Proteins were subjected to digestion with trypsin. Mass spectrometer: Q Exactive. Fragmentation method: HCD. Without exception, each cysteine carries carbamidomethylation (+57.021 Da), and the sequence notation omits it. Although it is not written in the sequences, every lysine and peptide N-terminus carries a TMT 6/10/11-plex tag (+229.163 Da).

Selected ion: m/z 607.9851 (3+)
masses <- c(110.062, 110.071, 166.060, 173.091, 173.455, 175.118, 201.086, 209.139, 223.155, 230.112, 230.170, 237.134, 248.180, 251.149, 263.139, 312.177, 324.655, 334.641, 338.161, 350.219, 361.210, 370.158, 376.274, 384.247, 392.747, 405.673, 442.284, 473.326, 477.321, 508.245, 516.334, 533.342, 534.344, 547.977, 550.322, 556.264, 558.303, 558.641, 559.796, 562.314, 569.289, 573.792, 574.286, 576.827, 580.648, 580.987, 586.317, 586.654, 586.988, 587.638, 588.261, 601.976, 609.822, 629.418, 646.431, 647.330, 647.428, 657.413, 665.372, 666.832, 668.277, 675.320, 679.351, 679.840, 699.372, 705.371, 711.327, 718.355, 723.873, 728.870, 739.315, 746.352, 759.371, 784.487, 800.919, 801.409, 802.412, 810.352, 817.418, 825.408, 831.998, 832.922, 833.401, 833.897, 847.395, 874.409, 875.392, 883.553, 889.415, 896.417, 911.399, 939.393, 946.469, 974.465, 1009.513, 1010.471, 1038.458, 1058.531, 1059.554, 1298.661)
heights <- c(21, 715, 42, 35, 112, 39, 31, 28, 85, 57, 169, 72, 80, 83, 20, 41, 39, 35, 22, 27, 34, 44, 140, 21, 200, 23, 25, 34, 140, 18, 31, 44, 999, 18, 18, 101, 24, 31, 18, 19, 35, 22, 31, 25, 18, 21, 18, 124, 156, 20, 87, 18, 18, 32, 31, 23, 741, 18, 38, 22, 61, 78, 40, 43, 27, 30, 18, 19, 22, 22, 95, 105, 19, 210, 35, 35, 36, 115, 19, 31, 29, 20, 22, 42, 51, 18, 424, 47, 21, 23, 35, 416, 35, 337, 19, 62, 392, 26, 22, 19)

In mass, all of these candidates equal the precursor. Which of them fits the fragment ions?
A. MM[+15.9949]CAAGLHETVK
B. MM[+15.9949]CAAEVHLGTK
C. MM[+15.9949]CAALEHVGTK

B. Count of matched b and y ions: 6 for A, 16 for B and 8 for C.

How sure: 90%
Close rivals: M[+15.9949]MCAAEVHLGTK 10%
Assigned peaks (top candidate): y(1)+ (376.274) | y(2)+ (477.321) | y(3)+ (534.344) | y(4)+ (647.428) | y(5)+ (784.487) | y(5)++ (392.747) | y(6)+ (883.553) | y(6)++ (442.284) | b(1)+ (361.210) | b(2)+ (508.245) | b(3)+ (668.277) | b(4)+ (739.315) | b(5)+ (810.352) | b(6)+ (939.393) | b(7)+ (1038.458) | b(8)++ (588.261) | y(3)-H2O+ (516.334) | y(4)-H2O+ (629.418) | b(4)-CH4SO+ (675.320) | b(5)-CH4SO+ (746.352) | b(6)-CH4SO+ (875.392) | b(7)-CH4SO+ (974.465) | a(6)+ (911.399) | a(7)+ (1010.471) | prec-CH4SO+++ (586.654) | prec-H2O+++ (601.976) | internal AE-CO (173.091) | internal AE (201.086) | internal VH-CO (209.139) | internal HL-CO (223.155) | internal VH (237.134) | internal HL (251.149) | internal VHL (350.219) | imm. H (110.071) | cleaved tag (230.170) | prec-CH4SO+++ 13C (586.988)